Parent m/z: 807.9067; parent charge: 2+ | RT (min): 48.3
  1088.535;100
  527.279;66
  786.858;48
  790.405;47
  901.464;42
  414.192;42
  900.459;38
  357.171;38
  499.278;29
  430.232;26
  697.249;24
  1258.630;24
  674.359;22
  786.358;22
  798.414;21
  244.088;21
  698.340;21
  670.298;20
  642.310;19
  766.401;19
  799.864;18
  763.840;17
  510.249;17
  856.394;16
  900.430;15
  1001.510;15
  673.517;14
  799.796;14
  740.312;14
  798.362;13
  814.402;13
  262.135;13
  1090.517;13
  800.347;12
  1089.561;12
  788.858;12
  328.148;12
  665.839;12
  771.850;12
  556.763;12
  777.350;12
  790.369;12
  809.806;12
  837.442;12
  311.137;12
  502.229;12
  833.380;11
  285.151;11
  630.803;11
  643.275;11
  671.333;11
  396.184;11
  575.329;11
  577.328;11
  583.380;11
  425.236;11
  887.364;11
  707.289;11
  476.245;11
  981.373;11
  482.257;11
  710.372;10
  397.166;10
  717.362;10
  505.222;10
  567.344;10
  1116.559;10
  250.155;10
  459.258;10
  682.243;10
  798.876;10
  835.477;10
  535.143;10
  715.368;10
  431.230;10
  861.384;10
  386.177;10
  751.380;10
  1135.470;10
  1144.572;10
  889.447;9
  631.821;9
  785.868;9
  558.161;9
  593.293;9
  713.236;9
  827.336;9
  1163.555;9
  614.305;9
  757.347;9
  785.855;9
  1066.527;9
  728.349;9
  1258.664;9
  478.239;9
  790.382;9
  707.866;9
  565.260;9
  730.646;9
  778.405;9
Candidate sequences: {"NELGISTPEELGLDK": "secure"}
Chemical formula: C69H115N17O27
Intensity explained: 33%
Bond coverage: 8 of 14
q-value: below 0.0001
Observed mass: 1613.799 Da
Cleavage: one end was not made by the enzyme
Assigned peaks: b2 at 244.088, y2 at 262.135, int(TPE) at 328.148, b3 at 357.171, b4-H2O at 396.184, b4-NH3 at 397.166, b4 at 414.192, a5 at 499.278, b5-NH3 at 510.249, b5 at 527.279, b6 at 614.305, y6 at 674.359, b7-NH3 at 698.340, b7 at 715.368, y8 at 900.459, y8 iso1 at 901.464, y9 at 1001.510, y10 at 1088.535, y12 at 1258.664

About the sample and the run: The sample: organism: Macaca fascicularis; material: sperm. Protein digestion was performed with trypsin. Measured on timsTOF Pro.